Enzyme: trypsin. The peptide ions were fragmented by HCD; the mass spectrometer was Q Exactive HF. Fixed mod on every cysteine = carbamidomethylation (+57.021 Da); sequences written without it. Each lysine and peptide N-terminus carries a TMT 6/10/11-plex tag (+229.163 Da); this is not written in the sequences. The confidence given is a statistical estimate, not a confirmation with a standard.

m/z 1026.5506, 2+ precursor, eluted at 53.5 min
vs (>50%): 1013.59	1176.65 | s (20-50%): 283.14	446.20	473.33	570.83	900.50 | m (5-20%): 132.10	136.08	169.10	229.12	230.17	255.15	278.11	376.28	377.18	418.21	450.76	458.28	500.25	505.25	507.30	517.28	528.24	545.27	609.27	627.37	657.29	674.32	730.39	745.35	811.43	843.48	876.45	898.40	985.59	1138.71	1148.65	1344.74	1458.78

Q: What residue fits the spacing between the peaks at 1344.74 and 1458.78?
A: It works out to 114.04, which fits asparagine (N) (residue mass 114.04).

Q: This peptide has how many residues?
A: Residue count: 17.

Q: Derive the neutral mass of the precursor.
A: Take the m/z, subtract 1.00728, multiply what remains by 2, and you get 2051.087 Da.

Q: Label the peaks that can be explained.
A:
  132.10 y1
  876.45 y8
  458.28 b2
  730.39 b5
  843.48 b6
  900.50 b7
  1013.59 b8
  1176.65 b9
  1344.74 b11
  1458.78 b12
  985.59 a8
  1148.65 a9
  169.10 internal PA
  229.12 internal VE
  278.11 internal NY
  283.14 internal PAN
  377.18 internal NYV
  446.20 internal YPAN
  545.27 internal PANYV
  674.32 internal PANYVE
  136.08 immonium Y
  230.17 intact tag

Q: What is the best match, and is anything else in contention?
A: LDSGQLGLYPANYVEAI
Confidence in the match: 99%
Not ruled out: none close

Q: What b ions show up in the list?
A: b2, b5, b6, b7, b8, b9, b11 and b12.

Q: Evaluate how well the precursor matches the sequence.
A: The mass error is +4.3 ppm, as the calculated m/z is 1026.5462.

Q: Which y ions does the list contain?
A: y1 and y8.

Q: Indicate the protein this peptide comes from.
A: Protein kinase C and casein kinase substrate in neurons protein 1 (Pacsin1, Q9Z0W5), residues 425 to 441.